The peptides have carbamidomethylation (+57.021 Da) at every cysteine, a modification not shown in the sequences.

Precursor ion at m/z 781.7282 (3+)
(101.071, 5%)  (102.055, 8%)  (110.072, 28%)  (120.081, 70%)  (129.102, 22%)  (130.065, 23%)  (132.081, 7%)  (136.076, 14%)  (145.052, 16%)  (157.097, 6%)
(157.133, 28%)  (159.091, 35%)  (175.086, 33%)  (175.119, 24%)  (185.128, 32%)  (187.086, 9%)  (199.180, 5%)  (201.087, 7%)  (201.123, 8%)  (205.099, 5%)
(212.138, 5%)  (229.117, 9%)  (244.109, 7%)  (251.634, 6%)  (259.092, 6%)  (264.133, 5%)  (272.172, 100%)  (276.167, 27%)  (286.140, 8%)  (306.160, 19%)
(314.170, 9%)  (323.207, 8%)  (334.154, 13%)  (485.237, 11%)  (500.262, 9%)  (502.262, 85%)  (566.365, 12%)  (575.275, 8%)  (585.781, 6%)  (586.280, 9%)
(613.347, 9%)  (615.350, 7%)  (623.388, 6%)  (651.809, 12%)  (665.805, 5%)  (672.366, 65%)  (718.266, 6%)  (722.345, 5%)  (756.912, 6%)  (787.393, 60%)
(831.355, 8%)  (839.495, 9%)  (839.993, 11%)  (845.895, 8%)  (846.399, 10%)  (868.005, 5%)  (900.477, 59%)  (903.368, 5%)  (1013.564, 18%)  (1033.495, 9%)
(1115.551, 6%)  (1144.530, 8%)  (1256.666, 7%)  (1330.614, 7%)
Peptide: LAEEDCIKQGWILDGIPETR 99%
Chemical formula: C102H163N27O34S; Precursor mass error: +2.2 ppm; Intensity explained: 54%; Cleavages seen: 15 of 19; Organism: Homo sapiens; Neutral mass: 2342.163 Da; Stretches of unproven order: E4-C6, K8-Q9, P17-E18
Explained peaks:
(101.071, 5%)[imm Q]  (102.055, 8%)[imm E]  (110.072, 28%)[none]  (120.081, 70%)[none]  (129.102, 22%)[none]  (130.065, 23%)[none]  (132.081, 7%)[none]  (136.076, 14%)[none]  (145.052, 16%)[none]  (157.097, 6%)[none]
(157.133, 28%)[a2]  (159.091, 35%)[imm W]  (175.086, 33%)[none]  (175.119, 24%)[y1]  (185.128, 32%)[b2]  (187.086, 9%)[none]  (199.180, 5%)[none]  (201.087, 7%)[internal-AE]  (201.123, 8%)[internal-LD-CO]  (205.099, 5%)[none]
(212.138, 5%)[none]  (229.117, 9%)[internal-LD]  (244.109, 7%)[internal-GW]  (251.634, 6%)[y4^2]  (259.092, 6%)[internal-EE]  (264.133, 5%)[none]  (272.172, 100%)[none]  (276.167, 27%)[y2]  (286.140, 8%)[internal-LDG]  (306.160, 19%)[none]
(314.170, 9%)[b3]  (323.207, 8%)[none]  (334.154, 13%)[none]  (485.237, 11%)[y4-NH3]  (500.262, 9%)[internal-KQGW]  (502.262, 85%)[y4]  (566.365, 12%)[none]  (575.275, 8%)[none]  (585.781, 6%)[none]  (586.280, 9%)[none]
(613.347, 9%)[none]  (615.350, 7%)[y5]  (623.388, 6%)[none]  (651.809, 12%)[none]  (665.805, 5%)[b11^2]  (672.366, 65%)[y6]  (718.266, 6%)[b6]  (722.345, 5%)[b12^2]  (756.912, 6%)[y13^2]  (787.393, 60%)[y7]
(831.355, 8%)[b7]  (839.495, 9%)[none]  (839.993, 11%)[none]  (845.895, 8%)[none]  (846.399, 10%)[none]  (868.005, 5%)[none]  (900.477, 59%)[y8]  (903.368, 5%)[none]  (1013.564, 18%)[y9]  (1033.495, 9%)[none]
(1115.551, 6%)[y19^2]  (1144.530, 8%)[b10]  (1256.666, 7%)[y11]  (1330.614, 7%)[b11]

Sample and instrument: The biological material was derived from Homo sapiens. Experimental condition: material: ejaculated spermatozoa. The digest was prepared with trypsin. Dissociation method: HCD.